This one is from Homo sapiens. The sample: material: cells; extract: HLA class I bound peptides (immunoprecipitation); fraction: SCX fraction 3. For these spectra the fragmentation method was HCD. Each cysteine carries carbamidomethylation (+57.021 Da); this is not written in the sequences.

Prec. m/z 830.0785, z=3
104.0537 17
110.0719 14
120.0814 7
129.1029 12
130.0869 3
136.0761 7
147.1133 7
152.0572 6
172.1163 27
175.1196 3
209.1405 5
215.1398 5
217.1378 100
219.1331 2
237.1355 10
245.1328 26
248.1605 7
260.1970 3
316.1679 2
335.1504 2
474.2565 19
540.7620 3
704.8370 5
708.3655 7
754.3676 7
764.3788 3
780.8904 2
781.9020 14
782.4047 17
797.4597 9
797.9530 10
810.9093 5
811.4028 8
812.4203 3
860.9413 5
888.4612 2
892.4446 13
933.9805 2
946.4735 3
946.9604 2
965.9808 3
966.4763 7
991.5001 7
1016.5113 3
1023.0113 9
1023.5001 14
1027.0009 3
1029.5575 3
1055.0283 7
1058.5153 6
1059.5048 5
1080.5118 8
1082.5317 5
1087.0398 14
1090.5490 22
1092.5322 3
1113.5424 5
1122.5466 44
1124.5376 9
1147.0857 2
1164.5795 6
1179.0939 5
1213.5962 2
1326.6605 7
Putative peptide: MIAGANFYIVGRDPAGM[+15.9949]PHPETK (0.99)
Mods: oxidation on M17; Calculated mass: 2487.2039 Da; Mass error: +3.9 ppm; Backbone bonds with an ion: 15 of 22; Measured neutral mass: 2487.214 Da
What each peak is: immonium M = 104.0537, immonium H = 110.0719, immonium F = 120.0814, y1-H2O = 129.1029, y1-NH3 = 130.0869, immonium Y = 136.0761, y1 = 147.1133, a2 = 217.1378, b2 = 245.1328, y2 = 248.1605, b3 = 316.1679, y4 = 474.2565, y10^2 = 540.7620, y13^2 = 704.8370, y6 = 708.3655, y14^2 = 754.3676, y15^2 = 810.9093, y16^2 = 892.4446, y17-CH4SO^2 = 933.9805, y17^2 = 965.9808, y10-CH4SO = 1016.5113, y18^2 = 1023.0113, y20-CH4SO^2 = 1055.0283, y19^2 = 1058.5153, y10 = 1080.5118, y20^2 = 1087.0398, y21-CH4SO^2 = 1090.5490, y21-H2O^2 = 1113.5424, y21^2 = 1122.5466, y22-CH4SO^2 = 1147.0857, y22^2 = 1179.0939